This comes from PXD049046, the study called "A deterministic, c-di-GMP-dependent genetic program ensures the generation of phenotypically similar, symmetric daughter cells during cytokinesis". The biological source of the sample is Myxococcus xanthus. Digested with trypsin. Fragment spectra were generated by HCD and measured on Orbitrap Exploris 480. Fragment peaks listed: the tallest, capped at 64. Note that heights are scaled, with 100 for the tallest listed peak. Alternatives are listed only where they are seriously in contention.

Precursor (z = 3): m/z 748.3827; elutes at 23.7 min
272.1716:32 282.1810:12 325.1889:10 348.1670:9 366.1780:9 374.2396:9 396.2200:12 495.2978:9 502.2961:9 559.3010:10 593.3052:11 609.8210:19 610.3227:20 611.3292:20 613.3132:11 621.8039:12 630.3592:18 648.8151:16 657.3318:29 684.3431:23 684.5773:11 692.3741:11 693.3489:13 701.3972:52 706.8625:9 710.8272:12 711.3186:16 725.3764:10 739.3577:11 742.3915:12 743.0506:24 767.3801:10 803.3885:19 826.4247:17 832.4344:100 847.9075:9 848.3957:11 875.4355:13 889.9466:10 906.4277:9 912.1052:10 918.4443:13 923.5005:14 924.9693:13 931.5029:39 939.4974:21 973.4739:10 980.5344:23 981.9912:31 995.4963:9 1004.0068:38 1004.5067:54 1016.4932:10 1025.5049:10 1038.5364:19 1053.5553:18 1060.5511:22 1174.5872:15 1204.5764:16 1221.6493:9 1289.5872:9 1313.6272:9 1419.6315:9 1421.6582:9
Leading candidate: HVEVQVFADTHGNVVHLGER, 99%
PTMs: none | Chemical formula: C98H151N31O30 | Calculated mass: 2242.1243 Da | Explained intensity: 29% | Bonds covered: 12 of 19 | Order not fixed by the main ion series: F7-D9, N13-V14, H16-R20
Interpreted peaks:
b3-H2O+	348.1670
b3+	366.1780
y10++	559.3010
b5+	593.3052
y11++	609.8210
y11++ isotope	610.3227
y5+	611.3292
b6+	692.3741
parent-H2O+++	742.3915
b14++	767.3801
y16++	889.9466
y8+	923.5005
y17++	939.4974
y9+	980.5344
y18-NH3++	995.4963
y18++	1004.0068
y18++ isotope	1004.5067
b9+	1025.5049
y19++	1053.5553